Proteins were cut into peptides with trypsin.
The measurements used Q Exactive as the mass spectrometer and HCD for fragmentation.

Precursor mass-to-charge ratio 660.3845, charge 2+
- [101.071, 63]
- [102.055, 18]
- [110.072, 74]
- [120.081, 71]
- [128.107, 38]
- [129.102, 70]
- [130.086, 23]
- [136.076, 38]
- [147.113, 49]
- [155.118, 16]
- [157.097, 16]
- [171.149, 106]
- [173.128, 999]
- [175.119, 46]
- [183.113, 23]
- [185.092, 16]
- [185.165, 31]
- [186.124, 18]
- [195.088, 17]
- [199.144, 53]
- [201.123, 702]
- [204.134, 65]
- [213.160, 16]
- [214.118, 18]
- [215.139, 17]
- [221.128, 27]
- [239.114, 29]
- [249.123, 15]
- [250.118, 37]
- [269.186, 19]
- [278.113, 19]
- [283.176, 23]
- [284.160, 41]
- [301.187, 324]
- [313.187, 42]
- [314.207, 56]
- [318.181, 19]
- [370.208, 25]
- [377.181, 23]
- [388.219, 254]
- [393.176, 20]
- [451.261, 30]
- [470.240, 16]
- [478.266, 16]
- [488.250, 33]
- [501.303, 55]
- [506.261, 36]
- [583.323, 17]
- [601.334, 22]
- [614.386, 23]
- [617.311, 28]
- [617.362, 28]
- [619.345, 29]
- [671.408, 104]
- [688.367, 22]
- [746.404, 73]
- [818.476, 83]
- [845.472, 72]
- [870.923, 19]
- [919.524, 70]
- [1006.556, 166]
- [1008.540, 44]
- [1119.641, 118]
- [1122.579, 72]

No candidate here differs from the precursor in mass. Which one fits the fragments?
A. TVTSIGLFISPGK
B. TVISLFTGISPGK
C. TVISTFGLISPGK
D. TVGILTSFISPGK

(C)
How many b and y ions match? 8 for A, 10 for B, 13 for C and 7 for D.

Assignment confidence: 0.99
Matched peaks: {"a2": 173.128, "b2": 201.123, "y3": 301.187, "y4": 388.219, "y10": 1006.556, "y11": 1119.641, "y7": 671.408, "y8": 818.476, "immonium F": 120.081, "y1-H2O": 129.102, "y9": 919.524, "y2": 204.134, "b3": 314.207, "y5": 501.303, "y1": 147.113, "y3-NH3": 284.160, "int VI-CO": 185.165, "y9-H2O²⁺": 451.261, "int TF-CO": 221.128, "y4-H2O": 370.208, "y1-NH3": 130.086, "b2-H2O": 183.113, "y6": 614.386, "y3-H2O": 283.176, "b7-H2O": 688.367, "int STFG": 393.176, "int FGL": 318.181, "y2-H2O": 186.124, "int VI": 213.160, "int SP": 185.092, "int SP-CO": 157.097, "int TF": 249.123}